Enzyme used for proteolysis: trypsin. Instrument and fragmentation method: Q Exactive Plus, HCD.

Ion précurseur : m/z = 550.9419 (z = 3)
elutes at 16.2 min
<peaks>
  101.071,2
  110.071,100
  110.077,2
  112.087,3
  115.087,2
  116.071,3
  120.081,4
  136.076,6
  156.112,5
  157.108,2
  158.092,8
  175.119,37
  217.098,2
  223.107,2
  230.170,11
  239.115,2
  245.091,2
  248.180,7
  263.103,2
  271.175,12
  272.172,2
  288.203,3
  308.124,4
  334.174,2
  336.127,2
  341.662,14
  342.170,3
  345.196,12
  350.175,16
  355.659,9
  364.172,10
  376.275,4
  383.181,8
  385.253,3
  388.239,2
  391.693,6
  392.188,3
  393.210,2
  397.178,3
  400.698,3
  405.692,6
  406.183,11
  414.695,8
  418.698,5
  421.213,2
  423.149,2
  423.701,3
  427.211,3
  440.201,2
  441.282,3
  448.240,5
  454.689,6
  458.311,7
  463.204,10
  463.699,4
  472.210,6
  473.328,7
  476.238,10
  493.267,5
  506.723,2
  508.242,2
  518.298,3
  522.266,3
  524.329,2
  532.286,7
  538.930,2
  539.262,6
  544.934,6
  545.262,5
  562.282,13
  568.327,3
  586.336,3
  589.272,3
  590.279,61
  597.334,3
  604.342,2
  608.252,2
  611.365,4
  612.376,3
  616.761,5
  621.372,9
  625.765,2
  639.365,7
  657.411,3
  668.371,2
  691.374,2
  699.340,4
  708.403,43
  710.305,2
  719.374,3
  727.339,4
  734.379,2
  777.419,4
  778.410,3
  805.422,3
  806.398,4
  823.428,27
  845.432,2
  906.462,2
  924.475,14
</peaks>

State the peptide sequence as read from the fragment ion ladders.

With m/z 550.9419 and charge 3+, the precursor has a neutral mass of 1649.804 Da.

y ladder from the C-terminus, baseline water + proton = 19.018:
y1 175.119: +156.101 = R
y2 288.203: +113.084 = L/I
y4 458.311: +170.108 = possibly A + V, or G + L/I
y5 621.372: +163.061 = Y
y6 708.403: +87.031 = S
y7 823.428: +115.025 = maybe D
y8 924.475: +101.047 = T
Difference between MH+ and the last y ion: 726.34 = an unread stretch

Take a proton (1.007) as the start and read the b series from the N-terminus:
b1 345.196: +344.189 = D with the terminal +229.16
b2 476.238: +131.042 = M
b3 590.279: +114.041 = N
b4 727.339: +137.060 = H

Together the steps give [TMT6plex]-DMNHT<gap 115.025>SY<gap 170.108>LR, with each open stretch written as its mass. Any L could be I.

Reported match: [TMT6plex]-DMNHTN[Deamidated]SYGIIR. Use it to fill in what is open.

115.025: N[Deamidated], 115.027 by calculation
170.108: GI, 170.106 by calculation
The peptide's calculated mass is 1649.803 Da.

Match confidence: very high
Identified fragments: 175.12 -> y1 +R, 288.20 -> y2 +I, 458.31 -> y4 +GI, 621.37 -> y5 +Y, 708.40 -> y6 +S, 823.43 -> y7 +N[Deamidated], 924.48 -> y8 +T, 345.20 -> b1 +[TMT6plex]-D, 476.24 -> b2 +M, 590.28 -> b3 +N, 727.34 -> b4 +H, 364.17 -> b4 2+, 414.70 -> b5 2+ +T, 472.21 -> b6 2+ +N[Deamidated], 625.77 -> b9 2+ +SYG, 157.11 -> y1-H2O, 158.09 -> y1-NH3, 271.18 -> y2-NH3, 441.28 -> y4-NH3, 604.34 -> y5-NH3, 691.37 -> y6-NH3, 805.42 -> y7-H2O, 806.40 -> y7-NH3, 906.46 -> y8-H2O, 522.27 -> y9-H2O 2+, 710.31 -> b4-NH3, 355.66 -> b4-NH3 2+, 405.69 -> b5-H2O 2+, 406.18 -> b5-NH3 2+, 463.20 -> b6-H2O 2+, 463.70 -> b6-NH3 2+, 506.72 -> b7-H2O 2+, 616.76 -> b9-H2O 2+, 448.24 -> a2, 562.28 -> a3, 699.34 -> a4, 544.93 -> parent-H2O 3+, 545.26 -> parent-NH3 3+, 239.12 -> internal HT, 308.12 -> internal SYG, 334.17 -> internal YGI, 423.15 -> internal N[Deamidated]SYG, 110.07 -> Imm-H, 112.09 -> Imm-R-NH3, 136.08 -> Imm-Y, 230.17 -> cleaved tag